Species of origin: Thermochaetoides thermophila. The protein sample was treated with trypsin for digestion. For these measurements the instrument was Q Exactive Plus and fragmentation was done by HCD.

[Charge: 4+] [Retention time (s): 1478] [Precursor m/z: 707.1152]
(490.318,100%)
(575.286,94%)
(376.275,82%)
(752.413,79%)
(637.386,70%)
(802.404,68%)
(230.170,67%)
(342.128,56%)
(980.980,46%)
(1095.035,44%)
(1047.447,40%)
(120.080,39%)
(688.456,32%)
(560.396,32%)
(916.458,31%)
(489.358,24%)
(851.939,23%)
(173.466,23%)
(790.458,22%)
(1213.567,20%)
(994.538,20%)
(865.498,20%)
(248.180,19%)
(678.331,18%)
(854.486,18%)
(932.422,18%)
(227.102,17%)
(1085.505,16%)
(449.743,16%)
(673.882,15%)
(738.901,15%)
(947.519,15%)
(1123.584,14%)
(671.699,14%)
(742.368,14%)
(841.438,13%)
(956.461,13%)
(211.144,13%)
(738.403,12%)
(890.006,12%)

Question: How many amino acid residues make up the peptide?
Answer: 18 residues long.

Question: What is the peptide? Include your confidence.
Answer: (+229.16)-SEEMPEDAQK(+229.16)VEELDFNK(+229.16) (high, 99%)

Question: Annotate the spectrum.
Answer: y2 490.318, b3 575.286, y1 376.275, y4 752.413, y3 637.386, b10^2 802.404, whole tag 230.170, int. PED 342.128, b13^2 980.980, b15^2 1095.035, b7 1047.447, immonium F 120.080, b12^2 916.458, b11^2 851.939, y9^2 790.458, y6 994.538, y5 865.498, y10^2 854.486, b6 932.422, int. PE 227.102, y12^2 947.519, y7 1123.584, y11^2 890.006

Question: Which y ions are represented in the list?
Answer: y1, y2, y3, y4, y5, y6, y7, y9, y10, y11 and y12.